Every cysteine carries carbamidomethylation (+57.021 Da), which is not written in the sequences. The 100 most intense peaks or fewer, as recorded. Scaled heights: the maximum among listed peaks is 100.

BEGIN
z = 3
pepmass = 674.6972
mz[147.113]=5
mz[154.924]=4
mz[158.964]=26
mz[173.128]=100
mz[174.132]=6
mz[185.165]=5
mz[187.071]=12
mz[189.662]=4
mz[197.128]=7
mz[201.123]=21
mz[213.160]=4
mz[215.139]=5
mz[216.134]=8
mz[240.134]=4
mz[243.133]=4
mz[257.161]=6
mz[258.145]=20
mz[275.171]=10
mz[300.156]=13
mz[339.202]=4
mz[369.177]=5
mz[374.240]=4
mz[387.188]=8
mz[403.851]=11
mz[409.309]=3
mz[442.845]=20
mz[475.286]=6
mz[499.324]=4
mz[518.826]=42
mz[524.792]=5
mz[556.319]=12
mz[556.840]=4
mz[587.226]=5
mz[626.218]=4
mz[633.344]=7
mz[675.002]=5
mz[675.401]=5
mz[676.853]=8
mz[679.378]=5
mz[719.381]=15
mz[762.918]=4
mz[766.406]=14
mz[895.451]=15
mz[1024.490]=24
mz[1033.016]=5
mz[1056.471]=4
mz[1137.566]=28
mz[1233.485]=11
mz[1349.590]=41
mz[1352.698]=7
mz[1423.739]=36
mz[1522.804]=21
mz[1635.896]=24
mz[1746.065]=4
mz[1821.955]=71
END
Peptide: SIGELVASKLEESGFTVQK
How sure: 0.99
Modified residues: none; Chemical formula: C89H148N22O31; Monoisotopic mass: 2021.0681 Da; Mass error: +0.8 ppm; Matched intensity: 67%; Bond coverage: 16 of 18; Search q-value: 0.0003
Annotation:
- y1, 147.11
- a2, 173.13
- a2 isotope, 174.13
- internal LV-CO, 185.17
- internal GE, 187.07
- b2, 201.12
- internal LV, 213.16
- internal EL-CO, 215.14
- internal SK, 216.13
- b3-H2O, 240.13
- internal EL, 243.13
- y2-H2O, 257.16
- b3, 258.15
- y2, 275.17
- internal IGE, 300.16
- b4-H2O, 369.18
- y3, 374.24
- b4, 387.19
- y4, 475.29
- y11²⁺, 633.34
- y12²⁺, 676.85
- y6, 679.38
- y7, 766.41
- y8, 895.45
- y9, 1024.49
- y10, 1137.57
- y12, 1352.70
- y13, 1423.74
- y14, 1522.80
- y15, 1635.90
- y17, 1821.96

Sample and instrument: Sample from Nitrososphaera viennensis EN76. Experimental condition: strain: EN76; material: membrane fraction; medium: freshwater medium with ammonium chloride and pyruvate; setting: continuous bioreactor culture; extract: n-dodecyl-beta-D-maltoside solubilised membrane proteins, gel bands. Protein digestion was performed with trypsin. Which instrument? Q Exactive HF. Fragment peaks have been charge-reduced to 1+ wherever their charge could be determined.